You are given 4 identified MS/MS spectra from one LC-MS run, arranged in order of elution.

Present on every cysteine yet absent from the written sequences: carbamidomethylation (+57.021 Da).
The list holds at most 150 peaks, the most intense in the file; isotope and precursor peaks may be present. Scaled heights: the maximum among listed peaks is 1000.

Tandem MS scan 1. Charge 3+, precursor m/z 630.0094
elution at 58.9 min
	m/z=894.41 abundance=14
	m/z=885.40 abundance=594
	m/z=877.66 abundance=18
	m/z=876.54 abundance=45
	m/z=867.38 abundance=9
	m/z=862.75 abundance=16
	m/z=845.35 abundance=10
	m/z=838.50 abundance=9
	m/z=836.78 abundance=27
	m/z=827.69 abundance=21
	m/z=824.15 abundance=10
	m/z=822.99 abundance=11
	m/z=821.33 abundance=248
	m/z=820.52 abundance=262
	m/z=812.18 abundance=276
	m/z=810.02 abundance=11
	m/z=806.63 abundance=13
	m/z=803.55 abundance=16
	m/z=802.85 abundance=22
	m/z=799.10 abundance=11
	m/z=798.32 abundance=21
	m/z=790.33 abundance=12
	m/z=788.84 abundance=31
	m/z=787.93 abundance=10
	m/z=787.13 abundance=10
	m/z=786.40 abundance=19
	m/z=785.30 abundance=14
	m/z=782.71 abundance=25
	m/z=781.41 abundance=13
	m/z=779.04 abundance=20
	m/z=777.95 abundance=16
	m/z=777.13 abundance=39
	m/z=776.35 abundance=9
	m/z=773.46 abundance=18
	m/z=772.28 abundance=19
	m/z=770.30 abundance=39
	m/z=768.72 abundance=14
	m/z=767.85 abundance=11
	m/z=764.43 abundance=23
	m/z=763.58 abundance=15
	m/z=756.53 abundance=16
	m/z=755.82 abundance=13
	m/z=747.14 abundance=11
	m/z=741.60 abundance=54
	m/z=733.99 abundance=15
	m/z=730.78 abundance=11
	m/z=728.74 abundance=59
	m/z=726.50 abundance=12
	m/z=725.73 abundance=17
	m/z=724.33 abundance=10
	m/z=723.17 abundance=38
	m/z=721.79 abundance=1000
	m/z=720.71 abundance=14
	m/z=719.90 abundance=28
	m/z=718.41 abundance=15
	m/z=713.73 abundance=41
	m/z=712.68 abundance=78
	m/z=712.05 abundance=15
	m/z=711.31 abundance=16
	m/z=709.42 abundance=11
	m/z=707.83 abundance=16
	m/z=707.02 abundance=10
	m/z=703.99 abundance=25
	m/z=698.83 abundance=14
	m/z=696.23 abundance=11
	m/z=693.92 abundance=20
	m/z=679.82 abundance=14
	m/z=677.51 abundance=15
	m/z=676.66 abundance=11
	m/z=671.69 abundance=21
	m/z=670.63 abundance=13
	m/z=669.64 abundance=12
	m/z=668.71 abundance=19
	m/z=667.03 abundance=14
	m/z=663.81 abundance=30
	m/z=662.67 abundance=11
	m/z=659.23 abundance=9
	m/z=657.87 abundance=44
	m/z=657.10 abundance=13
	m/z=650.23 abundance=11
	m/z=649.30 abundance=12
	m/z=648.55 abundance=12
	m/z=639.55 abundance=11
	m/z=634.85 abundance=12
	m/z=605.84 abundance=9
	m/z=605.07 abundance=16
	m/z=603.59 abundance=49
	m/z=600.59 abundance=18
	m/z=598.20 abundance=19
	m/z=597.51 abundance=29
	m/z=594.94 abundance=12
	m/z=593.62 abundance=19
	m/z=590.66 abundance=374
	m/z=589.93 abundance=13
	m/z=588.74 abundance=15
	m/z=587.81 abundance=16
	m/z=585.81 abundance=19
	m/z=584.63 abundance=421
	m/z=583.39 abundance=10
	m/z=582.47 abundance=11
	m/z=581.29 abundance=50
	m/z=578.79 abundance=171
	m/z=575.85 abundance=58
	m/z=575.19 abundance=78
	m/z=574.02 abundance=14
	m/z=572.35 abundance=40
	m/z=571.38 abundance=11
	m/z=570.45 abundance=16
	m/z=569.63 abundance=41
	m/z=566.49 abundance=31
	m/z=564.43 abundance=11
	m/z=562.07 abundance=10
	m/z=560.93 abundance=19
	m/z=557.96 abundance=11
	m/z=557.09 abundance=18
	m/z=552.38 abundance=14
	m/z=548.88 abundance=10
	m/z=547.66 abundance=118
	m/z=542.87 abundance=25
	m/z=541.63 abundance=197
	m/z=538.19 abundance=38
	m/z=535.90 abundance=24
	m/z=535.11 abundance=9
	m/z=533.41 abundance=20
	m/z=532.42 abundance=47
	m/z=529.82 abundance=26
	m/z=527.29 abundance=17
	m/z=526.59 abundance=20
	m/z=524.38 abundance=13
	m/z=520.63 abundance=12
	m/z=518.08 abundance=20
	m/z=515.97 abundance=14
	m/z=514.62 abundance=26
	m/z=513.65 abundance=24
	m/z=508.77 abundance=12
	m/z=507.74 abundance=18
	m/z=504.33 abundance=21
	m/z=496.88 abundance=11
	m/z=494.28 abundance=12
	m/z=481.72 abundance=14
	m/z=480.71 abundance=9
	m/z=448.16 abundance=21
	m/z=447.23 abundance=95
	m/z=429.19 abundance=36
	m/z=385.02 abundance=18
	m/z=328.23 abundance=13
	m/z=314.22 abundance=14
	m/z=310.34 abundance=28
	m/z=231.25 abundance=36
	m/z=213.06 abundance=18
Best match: [Acetyl]-SALNKIVKRSSSQPTET
Confidence: very strong, 99%
Share of listed intensity explained: 42%
Bonds covered: 4 of 16
Species: Schizosaccharomyces pombe
Peak identities: 447.23: y4 | 575.19: y5 | 721.79: b13^2 | 820.52: b15^2 | 547.66: b15^3 | 885.40: b16^2 | 590.66: b16^3 | 429.19: y4-H2O | 541.63: b15-H2O^3 or b15-NH3^3 | 448.16: y4 iso1

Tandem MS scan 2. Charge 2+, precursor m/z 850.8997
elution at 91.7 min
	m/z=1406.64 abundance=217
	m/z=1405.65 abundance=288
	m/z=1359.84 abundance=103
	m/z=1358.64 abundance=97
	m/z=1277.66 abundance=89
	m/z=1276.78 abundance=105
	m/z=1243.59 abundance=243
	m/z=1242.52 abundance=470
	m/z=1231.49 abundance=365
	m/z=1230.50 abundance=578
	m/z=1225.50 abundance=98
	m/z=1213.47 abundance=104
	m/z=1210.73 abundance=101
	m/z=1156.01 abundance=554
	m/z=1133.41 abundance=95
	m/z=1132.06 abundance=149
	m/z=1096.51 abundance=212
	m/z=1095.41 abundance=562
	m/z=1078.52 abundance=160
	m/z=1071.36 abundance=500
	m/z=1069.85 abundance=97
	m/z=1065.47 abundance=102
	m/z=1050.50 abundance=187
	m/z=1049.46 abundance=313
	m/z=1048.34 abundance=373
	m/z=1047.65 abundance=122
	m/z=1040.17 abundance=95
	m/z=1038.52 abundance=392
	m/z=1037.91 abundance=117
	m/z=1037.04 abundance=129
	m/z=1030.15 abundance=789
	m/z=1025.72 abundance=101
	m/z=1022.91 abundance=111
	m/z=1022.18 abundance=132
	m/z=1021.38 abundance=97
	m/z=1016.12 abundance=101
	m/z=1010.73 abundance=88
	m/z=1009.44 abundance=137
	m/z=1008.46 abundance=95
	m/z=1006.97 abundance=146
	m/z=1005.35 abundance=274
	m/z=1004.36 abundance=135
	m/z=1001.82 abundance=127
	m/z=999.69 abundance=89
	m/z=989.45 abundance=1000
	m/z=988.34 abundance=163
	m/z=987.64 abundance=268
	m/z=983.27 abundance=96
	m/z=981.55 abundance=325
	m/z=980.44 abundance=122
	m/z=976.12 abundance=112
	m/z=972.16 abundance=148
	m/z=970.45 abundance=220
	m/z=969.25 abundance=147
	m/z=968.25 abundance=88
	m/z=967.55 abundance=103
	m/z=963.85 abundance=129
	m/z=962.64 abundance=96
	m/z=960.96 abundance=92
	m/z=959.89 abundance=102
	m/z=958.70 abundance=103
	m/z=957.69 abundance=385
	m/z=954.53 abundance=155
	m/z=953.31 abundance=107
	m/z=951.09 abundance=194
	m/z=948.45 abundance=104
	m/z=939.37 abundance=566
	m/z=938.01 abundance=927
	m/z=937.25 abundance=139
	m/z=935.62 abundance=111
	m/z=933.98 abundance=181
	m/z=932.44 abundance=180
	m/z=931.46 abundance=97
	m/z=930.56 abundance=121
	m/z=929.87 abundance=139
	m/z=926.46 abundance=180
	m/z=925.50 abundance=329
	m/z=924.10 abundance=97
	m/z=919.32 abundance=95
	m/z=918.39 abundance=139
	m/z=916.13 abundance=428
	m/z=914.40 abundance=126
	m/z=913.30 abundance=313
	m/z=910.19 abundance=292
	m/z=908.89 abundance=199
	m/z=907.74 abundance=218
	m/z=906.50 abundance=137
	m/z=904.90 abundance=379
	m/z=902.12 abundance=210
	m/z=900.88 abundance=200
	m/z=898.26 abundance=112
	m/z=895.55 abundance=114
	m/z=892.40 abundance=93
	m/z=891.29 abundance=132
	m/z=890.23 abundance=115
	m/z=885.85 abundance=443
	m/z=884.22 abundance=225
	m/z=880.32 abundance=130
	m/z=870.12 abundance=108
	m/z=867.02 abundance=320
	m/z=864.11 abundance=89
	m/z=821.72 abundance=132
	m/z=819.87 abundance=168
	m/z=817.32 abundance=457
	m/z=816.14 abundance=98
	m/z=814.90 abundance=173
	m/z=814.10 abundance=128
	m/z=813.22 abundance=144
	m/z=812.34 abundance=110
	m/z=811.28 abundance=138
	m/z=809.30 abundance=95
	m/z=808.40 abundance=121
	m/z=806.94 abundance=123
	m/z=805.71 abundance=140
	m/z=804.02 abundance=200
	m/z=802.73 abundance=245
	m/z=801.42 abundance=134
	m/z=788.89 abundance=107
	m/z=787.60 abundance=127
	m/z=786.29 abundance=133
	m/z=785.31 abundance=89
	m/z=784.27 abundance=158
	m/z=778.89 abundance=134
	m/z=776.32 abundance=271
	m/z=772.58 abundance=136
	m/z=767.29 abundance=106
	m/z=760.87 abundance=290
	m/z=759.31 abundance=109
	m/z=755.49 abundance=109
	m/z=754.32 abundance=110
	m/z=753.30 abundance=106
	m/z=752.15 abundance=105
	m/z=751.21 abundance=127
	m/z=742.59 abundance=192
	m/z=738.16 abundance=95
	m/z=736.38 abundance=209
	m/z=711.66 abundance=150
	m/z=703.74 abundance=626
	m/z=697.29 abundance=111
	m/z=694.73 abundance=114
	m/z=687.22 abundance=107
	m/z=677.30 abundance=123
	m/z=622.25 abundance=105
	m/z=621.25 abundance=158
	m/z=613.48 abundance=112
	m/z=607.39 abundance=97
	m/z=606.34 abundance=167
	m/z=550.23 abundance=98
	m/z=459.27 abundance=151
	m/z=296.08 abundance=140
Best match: DNLKPENNGLFYNY
Confidence: very strong, 99%
Share of listed intensity explained: 18%
Bonds covered: 9 of 13
Species: Schizosaccharomyces pombe
Peak identities: 296.08: y2 | 459.27: y3 | 606.34: y4 | 776.32: y6 | 890.23: y7 | 1004.36: y8 | 1133.41: y9 | 1230.50: y10 | 1358.64: y11 | 697.29: b6 | 811.28: b7 | 925.50: b8 | 1095.41: b10 | 1242.52: b11 | 1405.65: b12 | 550.23: b5-H2O | 1225.50: b11-NH3 | 926.46: b8 iso1 | 1096.51: b10 iso1 | 1231.49: y10 iso1 | 1243.59: b11 iso1 | 1359.84: y11 iso1 | 1406.64: b12 iso1

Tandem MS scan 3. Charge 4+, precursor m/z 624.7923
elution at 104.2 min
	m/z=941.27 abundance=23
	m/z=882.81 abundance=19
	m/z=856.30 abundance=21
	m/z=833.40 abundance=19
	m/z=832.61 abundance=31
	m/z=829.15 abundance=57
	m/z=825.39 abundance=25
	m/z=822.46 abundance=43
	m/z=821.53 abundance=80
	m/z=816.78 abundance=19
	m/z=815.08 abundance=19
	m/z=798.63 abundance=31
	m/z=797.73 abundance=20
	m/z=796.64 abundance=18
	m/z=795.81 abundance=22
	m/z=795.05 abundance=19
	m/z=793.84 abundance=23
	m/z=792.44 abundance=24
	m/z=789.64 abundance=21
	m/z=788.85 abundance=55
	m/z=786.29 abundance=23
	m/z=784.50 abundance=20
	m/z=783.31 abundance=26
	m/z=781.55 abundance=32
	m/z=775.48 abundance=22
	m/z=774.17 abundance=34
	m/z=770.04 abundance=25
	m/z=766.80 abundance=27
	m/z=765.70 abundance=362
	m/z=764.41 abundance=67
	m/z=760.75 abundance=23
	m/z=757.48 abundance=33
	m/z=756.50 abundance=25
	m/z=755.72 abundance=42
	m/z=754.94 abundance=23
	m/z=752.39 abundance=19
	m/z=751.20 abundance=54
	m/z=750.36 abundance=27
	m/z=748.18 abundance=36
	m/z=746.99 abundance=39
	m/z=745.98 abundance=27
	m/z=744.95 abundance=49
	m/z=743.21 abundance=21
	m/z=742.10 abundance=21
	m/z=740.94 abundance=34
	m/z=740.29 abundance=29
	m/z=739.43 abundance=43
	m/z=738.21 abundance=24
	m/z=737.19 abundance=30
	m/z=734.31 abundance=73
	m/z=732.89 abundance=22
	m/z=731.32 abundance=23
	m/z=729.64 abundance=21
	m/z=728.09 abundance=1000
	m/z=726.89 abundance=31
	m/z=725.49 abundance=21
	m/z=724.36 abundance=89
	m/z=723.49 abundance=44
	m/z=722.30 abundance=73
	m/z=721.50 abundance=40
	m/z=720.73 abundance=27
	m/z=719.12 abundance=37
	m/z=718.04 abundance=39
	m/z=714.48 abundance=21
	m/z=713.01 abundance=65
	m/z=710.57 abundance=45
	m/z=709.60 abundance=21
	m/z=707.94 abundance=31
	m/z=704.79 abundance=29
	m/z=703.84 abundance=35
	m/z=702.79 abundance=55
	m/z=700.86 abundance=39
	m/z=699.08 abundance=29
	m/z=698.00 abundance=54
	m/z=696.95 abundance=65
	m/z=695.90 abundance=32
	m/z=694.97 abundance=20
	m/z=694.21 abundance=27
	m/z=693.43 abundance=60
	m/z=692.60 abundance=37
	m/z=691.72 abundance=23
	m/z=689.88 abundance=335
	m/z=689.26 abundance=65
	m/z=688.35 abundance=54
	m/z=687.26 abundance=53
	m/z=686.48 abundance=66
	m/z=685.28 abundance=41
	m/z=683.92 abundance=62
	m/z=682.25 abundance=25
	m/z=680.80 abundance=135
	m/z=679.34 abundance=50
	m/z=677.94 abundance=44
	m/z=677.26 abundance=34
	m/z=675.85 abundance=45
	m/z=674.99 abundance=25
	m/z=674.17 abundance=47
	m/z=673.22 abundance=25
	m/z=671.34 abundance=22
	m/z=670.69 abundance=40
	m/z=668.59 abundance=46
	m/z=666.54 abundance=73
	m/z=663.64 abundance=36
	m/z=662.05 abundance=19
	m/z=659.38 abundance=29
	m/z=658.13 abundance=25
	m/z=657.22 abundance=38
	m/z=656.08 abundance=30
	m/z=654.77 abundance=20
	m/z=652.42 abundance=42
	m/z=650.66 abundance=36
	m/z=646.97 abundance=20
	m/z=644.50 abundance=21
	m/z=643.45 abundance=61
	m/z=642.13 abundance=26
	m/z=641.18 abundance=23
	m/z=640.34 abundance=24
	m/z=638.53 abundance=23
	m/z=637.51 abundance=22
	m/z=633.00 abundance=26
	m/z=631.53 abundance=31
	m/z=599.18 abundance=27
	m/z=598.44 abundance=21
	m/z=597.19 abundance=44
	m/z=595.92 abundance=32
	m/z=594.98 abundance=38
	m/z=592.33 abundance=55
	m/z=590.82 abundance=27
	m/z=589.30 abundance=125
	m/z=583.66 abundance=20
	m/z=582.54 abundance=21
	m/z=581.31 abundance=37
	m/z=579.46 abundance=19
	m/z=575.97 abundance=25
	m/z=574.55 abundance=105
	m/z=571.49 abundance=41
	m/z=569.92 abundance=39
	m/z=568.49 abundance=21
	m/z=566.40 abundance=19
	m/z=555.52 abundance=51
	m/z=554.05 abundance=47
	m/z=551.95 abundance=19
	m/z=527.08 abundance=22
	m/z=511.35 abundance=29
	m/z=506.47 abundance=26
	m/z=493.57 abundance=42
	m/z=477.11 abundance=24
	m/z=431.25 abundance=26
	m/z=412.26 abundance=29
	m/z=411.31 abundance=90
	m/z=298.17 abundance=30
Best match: DSIDWDTWYHAPGMPPVKPHF
Confidence: very strong, 99%
Share of listed intensity explained: 22%
Bonds covered: 4 of 20
Species: Schizosaccharomyces pombe
Peak identities: 724.36: y6 | 411.31: y7^2 | 728.09: y18^3 | 765.70: y19^3 | 725.49: y6 iso1

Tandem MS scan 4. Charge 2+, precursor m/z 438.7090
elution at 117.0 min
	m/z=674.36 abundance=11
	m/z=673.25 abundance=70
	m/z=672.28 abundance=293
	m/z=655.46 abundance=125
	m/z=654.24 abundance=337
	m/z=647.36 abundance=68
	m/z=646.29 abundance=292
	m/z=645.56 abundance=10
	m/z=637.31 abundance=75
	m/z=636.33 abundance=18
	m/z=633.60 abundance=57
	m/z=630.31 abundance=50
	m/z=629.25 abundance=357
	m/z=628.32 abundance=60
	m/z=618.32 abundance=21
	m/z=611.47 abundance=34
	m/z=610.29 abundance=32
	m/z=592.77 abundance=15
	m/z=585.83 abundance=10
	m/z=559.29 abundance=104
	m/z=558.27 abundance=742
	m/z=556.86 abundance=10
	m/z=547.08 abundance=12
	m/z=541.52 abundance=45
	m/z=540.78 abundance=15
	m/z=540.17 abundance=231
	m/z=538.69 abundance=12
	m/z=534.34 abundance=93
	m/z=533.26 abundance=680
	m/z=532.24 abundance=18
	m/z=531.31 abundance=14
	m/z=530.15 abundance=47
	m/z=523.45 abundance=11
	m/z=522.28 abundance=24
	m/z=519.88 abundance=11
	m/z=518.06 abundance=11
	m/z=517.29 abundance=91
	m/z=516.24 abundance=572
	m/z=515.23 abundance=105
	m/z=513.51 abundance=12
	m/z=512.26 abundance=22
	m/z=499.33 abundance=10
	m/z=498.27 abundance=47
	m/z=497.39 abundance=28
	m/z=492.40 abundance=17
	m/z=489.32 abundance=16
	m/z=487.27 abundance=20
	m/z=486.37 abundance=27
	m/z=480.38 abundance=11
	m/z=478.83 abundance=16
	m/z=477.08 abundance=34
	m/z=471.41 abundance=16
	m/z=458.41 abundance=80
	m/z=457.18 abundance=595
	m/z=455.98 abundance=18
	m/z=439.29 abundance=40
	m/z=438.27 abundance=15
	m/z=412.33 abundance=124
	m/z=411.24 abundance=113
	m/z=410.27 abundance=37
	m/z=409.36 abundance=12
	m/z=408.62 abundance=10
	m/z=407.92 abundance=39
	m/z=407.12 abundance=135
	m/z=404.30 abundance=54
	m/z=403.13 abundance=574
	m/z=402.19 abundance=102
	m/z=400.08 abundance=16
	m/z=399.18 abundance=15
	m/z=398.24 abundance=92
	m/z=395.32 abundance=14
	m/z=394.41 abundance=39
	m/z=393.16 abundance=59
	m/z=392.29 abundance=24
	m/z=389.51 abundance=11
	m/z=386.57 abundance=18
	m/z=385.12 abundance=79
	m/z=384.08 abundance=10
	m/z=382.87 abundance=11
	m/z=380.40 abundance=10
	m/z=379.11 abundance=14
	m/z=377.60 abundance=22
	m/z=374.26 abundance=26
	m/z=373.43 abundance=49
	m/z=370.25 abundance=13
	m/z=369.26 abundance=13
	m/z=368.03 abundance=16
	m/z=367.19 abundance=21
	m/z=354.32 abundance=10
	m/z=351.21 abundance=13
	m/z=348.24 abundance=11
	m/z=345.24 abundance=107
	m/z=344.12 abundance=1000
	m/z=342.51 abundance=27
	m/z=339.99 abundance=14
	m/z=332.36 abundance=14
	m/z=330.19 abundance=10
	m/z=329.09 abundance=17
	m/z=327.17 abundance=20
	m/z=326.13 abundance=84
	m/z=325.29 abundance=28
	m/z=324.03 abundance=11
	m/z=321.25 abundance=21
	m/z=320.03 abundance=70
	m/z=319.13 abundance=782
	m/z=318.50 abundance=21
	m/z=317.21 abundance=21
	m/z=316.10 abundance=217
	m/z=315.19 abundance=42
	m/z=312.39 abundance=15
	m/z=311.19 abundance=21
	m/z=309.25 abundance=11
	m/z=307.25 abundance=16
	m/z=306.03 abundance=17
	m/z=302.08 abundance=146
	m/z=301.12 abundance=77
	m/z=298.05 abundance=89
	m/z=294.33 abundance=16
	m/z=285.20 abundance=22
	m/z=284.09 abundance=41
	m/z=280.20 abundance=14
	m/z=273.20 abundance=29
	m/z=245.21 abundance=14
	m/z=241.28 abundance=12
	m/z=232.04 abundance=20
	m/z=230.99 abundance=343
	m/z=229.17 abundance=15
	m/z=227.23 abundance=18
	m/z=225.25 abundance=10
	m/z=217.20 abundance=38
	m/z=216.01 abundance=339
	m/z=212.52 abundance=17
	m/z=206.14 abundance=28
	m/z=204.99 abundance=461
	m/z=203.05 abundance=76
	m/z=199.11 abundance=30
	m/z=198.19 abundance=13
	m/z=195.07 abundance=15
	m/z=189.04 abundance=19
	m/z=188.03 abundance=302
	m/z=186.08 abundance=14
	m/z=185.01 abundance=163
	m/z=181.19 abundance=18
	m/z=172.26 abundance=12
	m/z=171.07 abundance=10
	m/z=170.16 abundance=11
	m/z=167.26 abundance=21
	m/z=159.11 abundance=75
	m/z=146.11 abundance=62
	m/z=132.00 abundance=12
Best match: DDILTNW
Confidence: very strong, 99%
Share of listed intensity explained: 55%
Bonds covered: 5 of 6
Species: Schizosaccharomyces pombe
Peak identities: 204.99: y1 | 319.13: y2 | 533.26: y4 | 646.29: y5 | 230.99: b2 | 344.12: b3 | 457.18: b4 | 558.27: b5 | 672.28: b6 | 301.12: y2-H2O | 302.08: y2-NH3 | 402.19: y3-H2O | 515.23: y4-H2O | 628.32: y5-H2O | 326.13: b3-H2O | 540.17: b5-H2O | 654.24: b6-H2O | 203.05: a2 | 316.10: a3 | 159.11: immonium W | 534.34: y4 iso1 | 559.29: b5 iso1 | 647.36: y5 iso1 | 673.25: b6 iso1

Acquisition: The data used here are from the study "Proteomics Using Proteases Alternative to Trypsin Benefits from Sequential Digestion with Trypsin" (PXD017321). Organism(s): Schizosaccharomyces pombe OY26. Sample conditions: strain: oy26; material: whole cell lysate; extract: in-gel digest with AspN. The peptides come from proteins digested with Asp-N. The peptide ions were fragmented by CID; the mass spectrometer was LTQ Orbitrap Elite. Low-resolution MS/MS; allow 0.5 m/z on fragment masses.